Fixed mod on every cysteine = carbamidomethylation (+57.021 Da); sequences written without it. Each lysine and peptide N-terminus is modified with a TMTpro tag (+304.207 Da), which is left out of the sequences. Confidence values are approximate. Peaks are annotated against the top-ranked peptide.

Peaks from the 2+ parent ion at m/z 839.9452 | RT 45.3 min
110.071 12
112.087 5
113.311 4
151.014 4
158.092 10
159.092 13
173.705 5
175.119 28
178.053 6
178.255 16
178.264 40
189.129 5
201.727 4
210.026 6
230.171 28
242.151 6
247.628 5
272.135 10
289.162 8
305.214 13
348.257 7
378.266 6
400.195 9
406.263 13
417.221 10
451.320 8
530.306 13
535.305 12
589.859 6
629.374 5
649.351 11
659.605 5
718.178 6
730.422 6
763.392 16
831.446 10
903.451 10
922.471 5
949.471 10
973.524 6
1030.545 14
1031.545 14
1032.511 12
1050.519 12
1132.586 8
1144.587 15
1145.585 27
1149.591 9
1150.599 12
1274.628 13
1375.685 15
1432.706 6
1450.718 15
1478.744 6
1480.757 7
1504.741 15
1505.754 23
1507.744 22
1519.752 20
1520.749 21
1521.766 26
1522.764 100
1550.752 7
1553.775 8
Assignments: 112.087 -> R-NH3 immonium, 158.092 -> y1-NH3, 159.092 -> W immonium, 175.119 -> y1, 272.135 -> y2-NH3, 289.162 -> y2, 305.214 -> whole tag, 378.266 -> a1, 400.195 -> y3-NH3, 406.263 -> b1, 417.221 -> y3, 530.306 -> y4, 535.305 -> b2, 629.374 -> y5, 649.351 -> b3, 730.422 -> y6, 763.392 -> b5, 949.471 -> b6, 973.524 -> y8, 1030.545 -> y9, 1031.545 -> y9 13C, 1032.511 -> b7-H2O, 1050.519 -> b7, 1144.587 -> y10, 1149.591 -> b8, 1150.599 -> b8 13C
Rank 1: TENGGWTVIQNR (prob. 99%)
Modified residues: only the fixed ones
Chemical formula: C66[13C]7H116N20[15N]2O23
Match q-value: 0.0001
Protein's organism: Mus musculus

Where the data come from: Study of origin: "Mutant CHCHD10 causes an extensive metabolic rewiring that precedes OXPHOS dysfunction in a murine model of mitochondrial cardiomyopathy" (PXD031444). The sample was sourced from Mus musculus. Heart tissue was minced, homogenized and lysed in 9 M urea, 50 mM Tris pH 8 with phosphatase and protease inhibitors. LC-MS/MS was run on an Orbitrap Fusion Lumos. Sample details: material: heart. Digest: trypsin. Mass spectrometer Orbitrap Fusion Lumos, fragmentation HCD.